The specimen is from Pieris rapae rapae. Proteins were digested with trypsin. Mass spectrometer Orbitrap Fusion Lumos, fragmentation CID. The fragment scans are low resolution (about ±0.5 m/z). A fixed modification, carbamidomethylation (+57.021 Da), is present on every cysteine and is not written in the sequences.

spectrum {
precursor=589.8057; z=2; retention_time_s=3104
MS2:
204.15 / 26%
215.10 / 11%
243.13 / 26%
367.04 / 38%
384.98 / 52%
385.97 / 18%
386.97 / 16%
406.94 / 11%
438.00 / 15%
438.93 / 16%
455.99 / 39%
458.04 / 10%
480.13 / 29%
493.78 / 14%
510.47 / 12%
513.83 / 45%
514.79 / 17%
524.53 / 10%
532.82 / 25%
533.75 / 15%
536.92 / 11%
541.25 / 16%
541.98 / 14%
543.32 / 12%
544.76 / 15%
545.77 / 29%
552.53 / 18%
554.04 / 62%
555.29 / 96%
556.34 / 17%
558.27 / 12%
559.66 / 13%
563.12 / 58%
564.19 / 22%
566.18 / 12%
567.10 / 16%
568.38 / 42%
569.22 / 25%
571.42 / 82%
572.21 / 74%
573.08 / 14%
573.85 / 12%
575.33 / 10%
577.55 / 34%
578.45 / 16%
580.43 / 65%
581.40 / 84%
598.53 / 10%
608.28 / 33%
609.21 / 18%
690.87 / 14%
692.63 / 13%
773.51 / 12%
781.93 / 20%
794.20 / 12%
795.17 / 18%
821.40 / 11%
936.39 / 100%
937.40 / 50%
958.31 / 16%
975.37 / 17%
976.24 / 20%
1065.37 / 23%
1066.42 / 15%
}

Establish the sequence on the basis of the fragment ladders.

The precursor appears at m/z 589.8057 with charge 2+; its neutral mass is 1177.597 Da.

y series (read from the C-terminus; start 19.018, water plus a proton):
y2 204.15: +185.13 = a gap that fits A + N, or G + K/Q (order open)
y3 367.04: +162.89 = Y
y4 480.13: +113.09 = L/I
y5 608.28: +128.15 = K/Q
y7 821.40: +213.12 = a gap that fits G + R, or N + V (order open)
y8 936.39: +114.99 = D
y9 1065.37: +128.98 = E
Last y -> MH+ (whole peptide): 113.23 = L/I

With a proton (1.007) as the starting point, the b ladder from the N-terminus reads:
b2 243.13: +242.12 = a gap that fits E + L/I, or K/Q + N (order open)
b ion 571.42: +328.29 = an unresolved gap
b ion 975.37: +403.95 = an unresolved gap
The gap from the last b ion to the whole peptide (MH+, less water) is 185.22, which corresponds to a gap that fits A + N, or G + K/Q (order open)

What the steps support is LED(213.12 Da)(K/Q)LY(185.13 Da); they leave the rest open. Read L as L or I.

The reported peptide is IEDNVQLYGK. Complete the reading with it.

213.12 Da is NV, whose residues add up to 213.111.
185.13 Da is GK, whose residues add up to 185.116.
Peptide mass: 1177.598 Da (calculated).

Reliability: 0.99
Matched peaks:
mz,ion
204.15,y2
215.10,a2
243.13,b2
367.04,y3
480.13,y4
571.42,b5
580.43,precursor-18^2
608.28,y5
609.21,y5+i
821.40,y7
936.39,y8
937.40,y8+i
958.31,b8-17
975.37,b8
1065.37,y9
1066.42,y9+i